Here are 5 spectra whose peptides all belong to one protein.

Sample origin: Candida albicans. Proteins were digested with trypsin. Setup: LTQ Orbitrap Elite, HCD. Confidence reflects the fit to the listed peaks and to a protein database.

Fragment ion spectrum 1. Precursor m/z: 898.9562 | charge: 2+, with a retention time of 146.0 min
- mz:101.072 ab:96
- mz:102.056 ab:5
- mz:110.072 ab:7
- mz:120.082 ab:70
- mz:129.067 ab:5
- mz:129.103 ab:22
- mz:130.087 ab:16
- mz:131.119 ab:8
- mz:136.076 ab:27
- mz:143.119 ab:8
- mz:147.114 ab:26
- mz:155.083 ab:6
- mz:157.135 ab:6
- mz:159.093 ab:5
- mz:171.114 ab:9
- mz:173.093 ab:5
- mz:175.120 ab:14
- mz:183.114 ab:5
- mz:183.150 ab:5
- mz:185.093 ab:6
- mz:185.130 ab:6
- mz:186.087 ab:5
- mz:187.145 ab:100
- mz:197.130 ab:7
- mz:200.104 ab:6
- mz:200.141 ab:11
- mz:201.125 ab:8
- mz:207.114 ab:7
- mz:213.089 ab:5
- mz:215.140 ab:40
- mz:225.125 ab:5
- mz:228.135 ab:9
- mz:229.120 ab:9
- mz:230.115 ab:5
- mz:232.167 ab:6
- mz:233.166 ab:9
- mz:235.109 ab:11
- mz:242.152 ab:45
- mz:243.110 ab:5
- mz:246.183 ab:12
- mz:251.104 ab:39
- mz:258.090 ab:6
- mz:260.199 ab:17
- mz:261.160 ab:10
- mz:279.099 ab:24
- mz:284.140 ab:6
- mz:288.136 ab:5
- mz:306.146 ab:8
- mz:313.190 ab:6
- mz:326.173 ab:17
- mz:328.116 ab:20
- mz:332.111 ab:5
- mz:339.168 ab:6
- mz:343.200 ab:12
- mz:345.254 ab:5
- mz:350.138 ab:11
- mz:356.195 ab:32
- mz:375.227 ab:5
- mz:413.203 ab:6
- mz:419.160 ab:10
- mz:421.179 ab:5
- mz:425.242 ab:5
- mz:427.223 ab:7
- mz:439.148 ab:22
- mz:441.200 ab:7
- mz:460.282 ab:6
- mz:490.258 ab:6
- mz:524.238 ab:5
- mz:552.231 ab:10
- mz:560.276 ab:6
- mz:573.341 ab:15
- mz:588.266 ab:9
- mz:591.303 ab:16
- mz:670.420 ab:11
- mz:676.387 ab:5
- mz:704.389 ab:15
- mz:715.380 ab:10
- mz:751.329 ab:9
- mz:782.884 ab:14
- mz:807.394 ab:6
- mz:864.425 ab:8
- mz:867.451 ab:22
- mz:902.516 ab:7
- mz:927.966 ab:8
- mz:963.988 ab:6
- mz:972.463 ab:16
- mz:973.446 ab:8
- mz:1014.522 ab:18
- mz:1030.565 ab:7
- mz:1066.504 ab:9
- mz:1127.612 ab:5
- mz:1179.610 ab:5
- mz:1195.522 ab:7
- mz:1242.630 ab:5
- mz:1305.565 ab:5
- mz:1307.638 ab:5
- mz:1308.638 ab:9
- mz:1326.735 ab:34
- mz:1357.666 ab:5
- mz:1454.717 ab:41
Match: TLQPDDLFYLTDDIK
Confidence: 99%
Peak labels:
- 147.114: y(1)
- 260.199: y(2)
- 375.227: y(3)
- 490.258: y(4)
- 591.303: y(5)
- 704.389: y(6)
- 867.451: y(7)
- 1014.522: y(8)
- 1127.612: y(9)
- 1242.630: y(10)
- 1357.666: y(11)
- 1454.717: y(12)
- 215.140: b(2)
- 343.200: b(3)
- 129.103: y(1)-H2O
- 130.087: y(1)-NH3
- 782.884: y(13)-H2O(2+)
- 197.130: b(2)-H2O
- 326.173: b(3)-NH3
- 187.145: a(2)
- 328.116: int. PDD
- 332.111: int. TDD
- 441.200: int. PDDL
- 101.072: Imm-Q
- 120.082: Imm-F
- 136.076: Imm-Y

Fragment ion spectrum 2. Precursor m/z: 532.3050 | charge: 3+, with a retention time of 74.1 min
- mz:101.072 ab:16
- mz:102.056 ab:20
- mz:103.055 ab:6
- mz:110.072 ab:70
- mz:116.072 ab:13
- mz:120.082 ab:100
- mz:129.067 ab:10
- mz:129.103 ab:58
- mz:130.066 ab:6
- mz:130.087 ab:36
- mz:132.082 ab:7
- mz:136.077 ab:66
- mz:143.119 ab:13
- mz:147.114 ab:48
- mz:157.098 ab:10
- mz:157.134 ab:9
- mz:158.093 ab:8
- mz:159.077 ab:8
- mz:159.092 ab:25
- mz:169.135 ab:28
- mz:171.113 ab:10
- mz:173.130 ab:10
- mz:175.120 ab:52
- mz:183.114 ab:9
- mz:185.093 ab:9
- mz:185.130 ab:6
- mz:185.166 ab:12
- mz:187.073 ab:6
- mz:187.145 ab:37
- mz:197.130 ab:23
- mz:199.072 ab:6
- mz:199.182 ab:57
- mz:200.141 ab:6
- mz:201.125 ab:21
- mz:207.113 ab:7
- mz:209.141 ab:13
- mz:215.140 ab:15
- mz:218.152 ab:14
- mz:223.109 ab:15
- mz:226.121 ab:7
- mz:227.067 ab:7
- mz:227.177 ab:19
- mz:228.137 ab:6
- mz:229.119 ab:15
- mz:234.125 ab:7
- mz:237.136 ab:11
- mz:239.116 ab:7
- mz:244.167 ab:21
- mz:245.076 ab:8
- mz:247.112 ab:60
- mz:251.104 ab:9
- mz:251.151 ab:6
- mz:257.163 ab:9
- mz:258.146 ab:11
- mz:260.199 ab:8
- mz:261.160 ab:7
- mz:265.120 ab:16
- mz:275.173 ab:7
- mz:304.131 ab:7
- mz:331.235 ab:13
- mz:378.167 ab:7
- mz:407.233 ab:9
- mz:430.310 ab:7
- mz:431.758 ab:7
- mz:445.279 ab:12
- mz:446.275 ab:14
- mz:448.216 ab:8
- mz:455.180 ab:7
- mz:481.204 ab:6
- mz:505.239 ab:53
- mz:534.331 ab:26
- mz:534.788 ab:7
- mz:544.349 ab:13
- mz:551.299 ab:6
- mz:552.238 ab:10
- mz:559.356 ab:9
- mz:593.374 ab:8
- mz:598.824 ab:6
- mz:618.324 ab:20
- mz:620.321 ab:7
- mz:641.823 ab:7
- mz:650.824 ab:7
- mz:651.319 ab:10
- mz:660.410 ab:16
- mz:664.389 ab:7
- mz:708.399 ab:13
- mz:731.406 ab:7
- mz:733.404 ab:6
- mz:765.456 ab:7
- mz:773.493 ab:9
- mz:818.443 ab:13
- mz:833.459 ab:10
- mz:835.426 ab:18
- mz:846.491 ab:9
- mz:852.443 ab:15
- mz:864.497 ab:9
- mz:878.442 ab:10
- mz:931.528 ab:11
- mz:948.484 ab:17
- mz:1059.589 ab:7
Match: ILATHQLSLIGSADR
Confidence: 99%
Peak labels:
- 175.120: y(1)
- 448.216: y(4)
- 505.239: y(5)
- 618.324: y(6)
- 731.406: y(7)
- 818.443: y(8)
- 931.528: y(9)
- 1059.589: y(10)
- 598.824: y(11)(2+)
- 227.177: b(2)
- 664.389: b(6)
- 864.497: b(8)
- 158.093: y(1)-NH3
- 846.491: b(8)-H2O
- 199.182: a(2)
- 258.146: int. IGS
- 101.072: Imm-Q
- 110.072: Imm-H

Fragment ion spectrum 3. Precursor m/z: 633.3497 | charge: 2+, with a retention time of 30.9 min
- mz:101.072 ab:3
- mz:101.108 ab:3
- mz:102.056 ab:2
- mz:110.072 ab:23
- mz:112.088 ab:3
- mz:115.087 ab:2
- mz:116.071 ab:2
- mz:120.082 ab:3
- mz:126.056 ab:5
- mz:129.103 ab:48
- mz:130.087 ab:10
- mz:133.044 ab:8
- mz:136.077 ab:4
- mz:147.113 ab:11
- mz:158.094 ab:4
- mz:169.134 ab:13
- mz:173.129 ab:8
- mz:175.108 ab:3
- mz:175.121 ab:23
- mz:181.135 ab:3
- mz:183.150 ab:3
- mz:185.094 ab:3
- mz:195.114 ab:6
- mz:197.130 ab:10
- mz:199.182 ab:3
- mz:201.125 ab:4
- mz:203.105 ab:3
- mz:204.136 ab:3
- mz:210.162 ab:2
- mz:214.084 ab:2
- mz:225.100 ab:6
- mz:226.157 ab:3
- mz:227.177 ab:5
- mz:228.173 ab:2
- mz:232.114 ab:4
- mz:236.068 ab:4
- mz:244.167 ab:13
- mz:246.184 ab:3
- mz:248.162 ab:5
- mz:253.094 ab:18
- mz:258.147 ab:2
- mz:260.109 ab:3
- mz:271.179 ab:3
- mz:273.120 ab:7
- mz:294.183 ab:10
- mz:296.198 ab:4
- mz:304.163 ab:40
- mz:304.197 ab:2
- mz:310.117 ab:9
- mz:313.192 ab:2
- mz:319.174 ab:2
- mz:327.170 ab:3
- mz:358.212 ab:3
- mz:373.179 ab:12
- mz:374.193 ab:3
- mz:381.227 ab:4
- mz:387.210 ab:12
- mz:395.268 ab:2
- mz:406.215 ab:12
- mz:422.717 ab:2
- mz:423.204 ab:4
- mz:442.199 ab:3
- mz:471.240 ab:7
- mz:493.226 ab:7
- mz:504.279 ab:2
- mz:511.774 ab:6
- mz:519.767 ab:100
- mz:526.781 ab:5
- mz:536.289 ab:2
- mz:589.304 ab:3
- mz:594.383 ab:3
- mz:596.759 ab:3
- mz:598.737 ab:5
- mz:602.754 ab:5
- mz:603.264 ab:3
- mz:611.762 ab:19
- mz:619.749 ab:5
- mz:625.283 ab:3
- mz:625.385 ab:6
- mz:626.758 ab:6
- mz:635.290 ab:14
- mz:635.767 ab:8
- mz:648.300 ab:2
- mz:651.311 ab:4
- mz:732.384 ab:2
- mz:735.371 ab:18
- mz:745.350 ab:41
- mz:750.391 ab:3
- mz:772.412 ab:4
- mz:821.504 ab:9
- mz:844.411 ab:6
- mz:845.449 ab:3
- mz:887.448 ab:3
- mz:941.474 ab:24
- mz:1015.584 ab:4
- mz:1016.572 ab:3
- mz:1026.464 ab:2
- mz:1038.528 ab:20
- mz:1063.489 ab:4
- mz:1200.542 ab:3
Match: KVPPVPTQDER
Confidence: 99%
Peak labels:
- 175.121: y(1)
- 304.163: y(2)
- 648.300: y(5)
- 745.350: y(6)
- 373.179: y(6)(2+)
- 844.411: y(7)
- 422.717: y(7)(2+)
- 941.474: y(8)
- 471.240: y(8)(2+)
- 1038.528: y(9)
- 519.767: y(9)(2+)
- 228.173: b(2)
- 158.094: y(1)-NH3
- 210.162: b(2)-H2O
- 101.108: a(1)
- 294.183: int. VPP
- 327.170: int. PTQ
- 442.199: int. PTQD
- 101.072: Imm-Q
- 102.056: Imm-E
- 112.088: Imm-R-NH3

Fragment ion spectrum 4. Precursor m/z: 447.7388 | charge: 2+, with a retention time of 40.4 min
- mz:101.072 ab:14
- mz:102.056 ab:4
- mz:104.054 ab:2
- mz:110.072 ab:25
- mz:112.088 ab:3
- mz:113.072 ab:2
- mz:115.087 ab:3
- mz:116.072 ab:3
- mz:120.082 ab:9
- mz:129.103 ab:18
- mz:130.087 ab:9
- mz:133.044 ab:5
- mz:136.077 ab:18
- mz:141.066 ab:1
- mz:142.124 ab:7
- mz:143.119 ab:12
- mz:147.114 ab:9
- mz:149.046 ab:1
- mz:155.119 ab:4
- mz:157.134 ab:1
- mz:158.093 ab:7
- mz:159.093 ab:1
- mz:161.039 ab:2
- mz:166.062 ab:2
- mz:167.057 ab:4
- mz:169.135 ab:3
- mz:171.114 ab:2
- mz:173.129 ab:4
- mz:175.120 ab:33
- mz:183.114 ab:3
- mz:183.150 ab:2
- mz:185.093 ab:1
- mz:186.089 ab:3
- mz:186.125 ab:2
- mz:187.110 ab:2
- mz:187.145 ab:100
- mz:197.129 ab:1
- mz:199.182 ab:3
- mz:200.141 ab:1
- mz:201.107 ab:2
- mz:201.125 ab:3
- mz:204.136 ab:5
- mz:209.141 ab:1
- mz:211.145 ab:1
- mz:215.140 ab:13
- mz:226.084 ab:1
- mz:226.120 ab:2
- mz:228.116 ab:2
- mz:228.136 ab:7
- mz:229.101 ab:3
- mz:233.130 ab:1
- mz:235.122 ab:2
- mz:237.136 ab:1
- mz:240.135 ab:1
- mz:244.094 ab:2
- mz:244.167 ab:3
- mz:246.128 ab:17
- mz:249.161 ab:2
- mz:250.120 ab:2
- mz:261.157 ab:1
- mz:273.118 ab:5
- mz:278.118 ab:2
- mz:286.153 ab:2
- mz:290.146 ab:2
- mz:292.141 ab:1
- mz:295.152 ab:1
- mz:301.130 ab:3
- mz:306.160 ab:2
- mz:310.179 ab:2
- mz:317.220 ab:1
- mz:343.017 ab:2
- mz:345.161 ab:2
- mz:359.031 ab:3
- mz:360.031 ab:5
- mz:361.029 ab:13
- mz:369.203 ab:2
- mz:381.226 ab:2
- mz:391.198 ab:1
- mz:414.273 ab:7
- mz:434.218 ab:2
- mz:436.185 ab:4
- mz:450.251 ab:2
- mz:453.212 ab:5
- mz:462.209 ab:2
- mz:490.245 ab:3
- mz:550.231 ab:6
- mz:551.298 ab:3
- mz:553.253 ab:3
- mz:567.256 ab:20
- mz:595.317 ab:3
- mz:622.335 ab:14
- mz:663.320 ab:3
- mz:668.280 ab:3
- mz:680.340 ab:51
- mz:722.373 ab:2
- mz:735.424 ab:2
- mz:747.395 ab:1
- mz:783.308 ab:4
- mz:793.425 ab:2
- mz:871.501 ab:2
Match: TIINYDR
Confidence: 99%
Peak labels:
- 175.120: y(1)
- 290.146: y(2)
- 453.212: y(3)
- 567.256: y(4)
- 680.340: y(5)
- 793.425: y(6)
- 215.140: b(2)
- 158.093: y(1)-NH3
- 273.118: y(2)-NH3
- 436.185: y(3)-NH3
- 550.231: y(4)-NH3
- 663.320: y(5)-NH3
- 197.129: b(2)-H2O
- 187.145: a(2)
- 200.141: int. IN-CO
- 228.136: int. IN
- 391.198: int. INY
- 112.088: Imm-R-NH3
- 136.077: Imm-Y

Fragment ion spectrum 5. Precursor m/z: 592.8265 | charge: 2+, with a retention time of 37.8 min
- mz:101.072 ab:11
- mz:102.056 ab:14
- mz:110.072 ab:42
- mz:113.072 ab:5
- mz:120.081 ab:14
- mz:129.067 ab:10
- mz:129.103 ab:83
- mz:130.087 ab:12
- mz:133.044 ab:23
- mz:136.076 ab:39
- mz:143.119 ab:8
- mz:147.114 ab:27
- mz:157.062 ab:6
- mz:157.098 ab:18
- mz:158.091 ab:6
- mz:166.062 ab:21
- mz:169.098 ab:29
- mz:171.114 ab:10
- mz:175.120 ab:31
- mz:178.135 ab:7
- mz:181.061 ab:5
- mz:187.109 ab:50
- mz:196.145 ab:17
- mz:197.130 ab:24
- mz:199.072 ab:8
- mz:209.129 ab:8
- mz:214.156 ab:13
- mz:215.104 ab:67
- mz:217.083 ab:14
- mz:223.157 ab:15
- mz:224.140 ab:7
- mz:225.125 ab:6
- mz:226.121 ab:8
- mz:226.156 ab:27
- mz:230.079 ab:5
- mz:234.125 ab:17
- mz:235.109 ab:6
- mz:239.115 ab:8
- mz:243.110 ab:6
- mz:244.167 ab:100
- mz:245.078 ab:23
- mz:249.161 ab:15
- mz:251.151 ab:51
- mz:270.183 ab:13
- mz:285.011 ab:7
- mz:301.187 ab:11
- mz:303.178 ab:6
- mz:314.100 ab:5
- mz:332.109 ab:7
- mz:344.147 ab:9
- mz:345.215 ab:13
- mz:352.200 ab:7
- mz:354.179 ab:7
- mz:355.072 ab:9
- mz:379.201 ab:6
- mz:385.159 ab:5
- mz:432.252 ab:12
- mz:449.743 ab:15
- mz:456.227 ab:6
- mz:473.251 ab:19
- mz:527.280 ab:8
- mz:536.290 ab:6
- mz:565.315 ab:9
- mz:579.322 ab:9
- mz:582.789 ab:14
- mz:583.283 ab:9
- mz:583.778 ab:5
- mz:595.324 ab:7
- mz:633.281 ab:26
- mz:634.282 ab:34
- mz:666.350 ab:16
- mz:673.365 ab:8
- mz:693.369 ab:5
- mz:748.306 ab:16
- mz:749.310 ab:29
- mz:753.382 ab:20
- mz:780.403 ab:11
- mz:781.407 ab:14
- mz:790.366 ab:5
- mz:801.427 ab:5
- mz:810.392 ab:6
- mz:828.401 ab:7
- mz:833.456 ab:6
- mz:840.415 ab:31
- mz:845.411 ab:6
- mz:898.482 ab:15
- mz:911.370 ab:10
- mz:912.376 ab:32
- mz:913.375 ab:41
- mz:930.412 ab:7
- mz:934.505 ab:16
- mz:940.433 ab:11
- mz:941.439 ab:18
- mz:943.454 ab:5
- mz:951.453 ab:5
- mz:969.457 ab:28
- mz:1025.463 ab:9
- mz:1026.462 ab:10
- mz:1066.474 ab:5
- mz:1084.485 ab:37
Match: LHTYAQNLPK
Confidence: 99%
Peak labels:
- 147.114: y(1)
- 244.167: y(2)
- 833.456: y(7)
- 934.505: y(8)
- 536.290: y(9)(2+)
- 251.151: b(2)
- 352.200: b(3)
- 828.401: b(7)
- 129.103: y(1)-H2O
- 130.087: y(1)-NH3
- 226.156: y(2)-H2O
- 527.280: y(9)-H2O(2+)
- 810.392: b(7)-H2O
- 223.157: a(2)
- 101.072: Imm-Q
- 110.072: Imm-H
- 136.076: Imm-Y
Another precursor seems to contribute: QLC[Carbamidomethyl]SQYQVR [z=2] - y(1) 175.120, y(4) 565.315, y(5) 693.369, y(6) 780.403, y(7) 940.433

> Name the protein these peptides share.
ATP-binding cassette transporter (YOR1, A0A1D8PIM2).

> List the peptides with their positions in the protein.
KVPPVPTQDER (30-40), TLQPDDLFYLTDDIK (70-84), ILATHQLSLIGSADR (726-740), LHTYAQNLPK (1165-1174), TIINYDR (1436-1442).

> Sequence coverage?
Coverage by residue: 58 of 1488 (4%).